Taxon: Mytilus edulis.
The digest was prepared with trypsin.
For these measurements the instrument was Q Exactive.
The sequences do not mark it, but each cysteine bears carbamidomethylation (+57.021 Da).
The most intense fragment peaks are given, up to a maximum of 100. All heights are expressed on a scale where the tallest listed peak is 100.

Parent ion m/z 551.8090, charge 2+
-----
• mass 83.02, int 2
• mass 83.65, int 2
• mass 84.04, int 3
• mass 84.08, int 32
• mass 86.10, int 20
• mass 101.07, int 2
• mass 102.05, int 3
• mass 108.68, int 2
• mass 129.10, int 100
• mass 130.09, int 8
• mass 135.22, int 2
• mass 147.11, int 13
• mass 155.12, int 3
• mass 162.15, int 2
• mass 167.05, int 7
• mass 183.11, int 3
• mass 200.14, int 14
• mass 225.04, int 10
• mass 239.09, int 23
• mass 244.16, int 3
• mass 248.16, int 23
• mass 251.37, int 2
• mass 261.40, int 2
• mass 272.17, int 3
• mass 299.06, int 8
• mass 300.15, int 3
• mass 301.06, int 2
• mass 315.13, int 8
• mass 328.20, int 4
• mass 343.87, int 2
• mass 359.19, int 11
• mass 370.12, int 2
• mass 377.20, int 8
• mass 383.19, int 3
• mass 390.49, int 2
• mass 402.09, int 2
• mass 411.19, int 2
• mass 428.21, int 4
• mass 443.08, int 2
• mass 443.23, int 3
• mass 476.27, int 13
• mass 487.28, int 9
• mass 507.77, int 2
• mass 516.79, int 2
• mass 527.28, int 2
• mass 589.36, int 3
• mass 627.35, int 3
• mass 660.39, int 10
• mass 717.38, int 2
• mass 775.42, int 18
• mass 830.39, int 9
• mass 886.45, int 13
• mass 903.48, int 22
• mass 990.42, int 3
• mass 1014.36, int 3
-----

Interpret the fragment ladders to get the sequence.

The neutral mass calculated from the precursor m/z 551.8090 and charge 2+ is 1101.603 Da.

For the y series, read from the C-terminus and start from water plus a proton (19.018):
y1 147.11: +128.09 = K
y2 248.16: +101.05 = T
y3 377.20: +129.04 = E
y4 476.27: +99.07 = V
y5 589.36: +113.09 = L/I
y6 660.39: +71.03 = A
y7 775.42: +115.03 = D
y8 903.48: +128.06 = Q
Intact peptide (MH+) less the final y ion: 199.13 = a gap that could be A + K

b ladder, starting at 1.007 for a proton, read from the N-terminus:
b2 200.14: +199.13 = a gap that could be A + K
b3 328.20: +128.06 = Q
b4 443.23: +115.03 = D
b6 627.35: +184.12 = a gap that could be A + L/I

Sequence with mass gaps: <199.13>QDALVETK. I and L are not distinguished.

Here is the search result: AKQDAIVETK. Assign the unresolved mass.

199.13 Da is AK, whose residues add up to 199.132.
The whole peptide comes to 1101.603 Da, against 1101.603 measured.

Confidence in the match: 99%
Interpreted peaks: 147.11 -> y1+ | 248.16 -> y2+ | 377.20 -> y3+ | 476.27 -> y4+ | 589.36 -> y5+ | 660.39 -> y6+ | 775.42 -> y7+ | 903.48 -> y8+ | 200.14 -> b2+ | 328.20 -> b3+ | 443.23 -> b4+ | 627.35 -> b6+ | 129.10 -> y1-H2O+ | 130.09 -> y1-NH3+ | 359.19 -> y3-H2O+ | 886.45 -> y8-NH3+ | 507.77 -> y9-NH3++ | 183.11 -> b2-NH3+ | 300.15 -> int DAI | 315.13 -> int QDA | 428.21 -> int QDAI | 84.04 -> imm(E-H2O) | 84.08 -> imm(K-NH3) | 86.10 -> imm(L/I) | 101.07 -> imm(Q) | 102.05 -> imm(E)